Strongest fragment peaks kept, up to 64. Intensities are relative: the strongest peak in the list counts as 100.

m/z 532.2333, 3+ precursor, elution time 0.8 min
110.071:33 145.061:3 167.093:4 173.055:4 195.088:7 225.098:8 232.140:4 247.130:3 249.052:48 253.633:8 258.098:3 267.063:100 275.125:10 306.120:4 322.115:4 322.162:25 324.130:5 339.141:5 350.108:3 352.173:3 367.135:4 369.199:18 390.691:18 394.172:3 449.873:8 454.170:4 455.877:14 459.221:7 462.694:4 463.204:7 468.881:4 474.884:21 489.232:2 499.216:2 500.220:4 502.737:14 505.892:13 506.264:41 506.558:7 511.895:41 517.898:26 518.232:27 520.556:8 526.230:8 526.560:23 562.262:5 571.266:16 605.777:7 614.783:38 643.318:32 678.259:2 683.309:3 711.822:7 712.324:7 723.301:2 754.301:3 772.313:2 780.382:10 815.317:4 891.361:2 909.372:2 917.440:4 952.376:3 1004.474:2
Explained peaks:
* 232.140 = y2
* 369.199 = y3
* 253.633 = y4(2+)
* 643.318 = y5
* 322.162 = y5(2+)
* 780.382 = y6
* 390.691 = y6(2+)
* 917.440 = y7
* 459.221 = y7(2+)
* 1004.474 = y8
* 502.737 = y8(2+)
* 571.266 = y9(2+)
* 614.783 = y10(2+)
* 683.309 = y11(2+)
* 455.877 = y11(3+)
* 711.822 = y12(2+)
* 474.884 = y12(3+)
* 173.055 = b1
* 367.135 = b3
* 454.170 = b4
* 678.259 = b6
* 815.317 = b7
* 952.376 = b8
* 352.173 = y3-NH3
* 489.232 = y4-NH3
* 562.262 = y9-H2O(2+)
* 605.777 = y10-H2O(2+)
* 145.061 = a1
* 339.141 = a3
* 526.230 = p-H2O(3+)
* 526.560 = p-NH3(3+)
* 167.093 = internal-GH-CO
* 195.088 = internal-GH
* 225.098 = internal-HS
* 247.130 = internal-HH-CO
* 275.125 = internal-HH
* 499.216 = internal-HSHH
* 110.071 = imm. H
* 712.324 = y12(2+) isotope
Best hit: (+43.01)-EGHSHSHHHHHRG (high)
Elemental formula: C64H87N31O19 | Intensity explained: 51% | Bond coverage: 11 of 12 | Taxon: Homo sapiens | Observed mass: 1593.678 Da | Order taken from the database: R12-G13

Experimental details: The sample was sourced from Homo sapiens. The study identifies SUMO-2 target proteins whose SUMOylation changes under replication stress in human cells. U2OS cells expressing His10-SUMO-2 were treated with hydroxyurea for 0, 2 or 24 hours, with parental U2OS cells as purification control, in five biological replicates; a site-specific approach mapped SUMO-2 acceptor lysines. Ions fragmented via HCD.